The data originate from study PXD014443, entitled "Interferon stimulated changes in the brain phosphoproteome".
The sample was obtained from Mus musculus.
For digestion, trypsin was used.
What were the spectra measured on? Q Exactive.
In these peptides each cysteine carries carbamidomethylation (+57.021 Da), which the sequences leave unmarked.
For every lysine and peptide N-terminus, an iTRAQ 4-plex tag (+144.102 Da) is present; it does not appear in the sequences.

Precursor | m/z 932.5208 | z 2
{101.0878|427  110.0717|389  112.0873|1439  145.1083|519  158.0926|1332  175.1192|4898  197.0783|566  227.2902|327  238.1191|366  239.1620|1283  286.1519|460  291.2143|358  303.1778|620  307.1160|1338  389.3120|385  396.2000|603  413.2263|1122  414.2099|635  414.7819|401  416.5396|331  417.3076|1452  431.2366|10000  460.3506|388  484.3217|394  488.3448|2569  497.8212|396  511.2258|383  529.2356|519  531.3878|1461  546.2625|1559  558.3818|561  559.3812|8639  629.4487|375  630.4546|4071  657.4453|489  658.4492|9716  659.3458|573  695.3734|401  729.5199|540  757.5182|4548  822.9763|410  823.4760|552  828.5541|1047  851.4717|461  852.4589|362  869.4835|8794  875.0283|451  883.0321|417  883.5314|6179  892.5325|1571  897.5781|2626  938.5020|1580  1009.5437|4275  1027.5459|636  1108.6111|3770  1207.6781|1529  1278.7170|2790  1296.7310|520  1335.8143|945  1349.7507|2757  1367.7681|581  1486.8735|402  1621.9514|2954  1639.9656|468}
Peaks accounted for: 175.1192 -> y(1)+ +R; 303.1778 -> y(2)+ +Q; 431.2366 -> y(3)+ +Q; 546.2625 -> y(4)+ +D; 659.3458 -> y(5)+ +L; 869.4835 -> y(7)+ +PL; 417.3076 -> b(1)+ +K; 488.3448 -> b(2)+ +A; 559.3812 -> b(3)+ +A; 658.4492 -> b(4)+ +V; 757.5182 -> b(5)+ +V; 828.5541 -> b(6)+ +A; 158.0926 -> y(1)-NH3+; 286.1519 -> y(2)-NH3+; 413.2263 -> y(3)-H2O+; 414.2099 -> y(3)-NH3+; 529.2356 -> y(4)-NH3+; 851.4717 -> y(7)-H2O+; 852.4589 -> y(7)-NH3+; 938.5020 -> y(8)-H3PO4+; 1009.5437 -> y(9)-H3PO4+; 1108.6111 -> y(10)-H3PO4+; 1207.6781 -> y(11)-H3PO4+; 1278.7170 -> y(12)-H3PO4+; 1349.7507 -> y(13)-H3PO4+; 897.5781 -> b(7)-H3PO4+; 497.8212 -> b(8)-H3PO4++; 1335.8143 -> b(11)-H3PO4+; 389.3120 -> a(1)+; 460.3506 -> a(2)+; 531.3878 -> a(3)+; 630.4546 -> a(4)+; 729.5199 -> a(5)+; 883.5314 -> parent-H3PO4++; 695.3734 -> internal PLLDQQ; 112.0873 -> imm R-NH3; 145.1083 -> whole tag
Putative peptide: KAAVVAS(+79.97)PLLDQQR
Estimated confidence: very strong
Modified residues: phosphorylation on S7
Mass error: +2.6 ppm
Explained intensity: 84%
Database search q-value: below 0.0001
Taxon: Mus musculus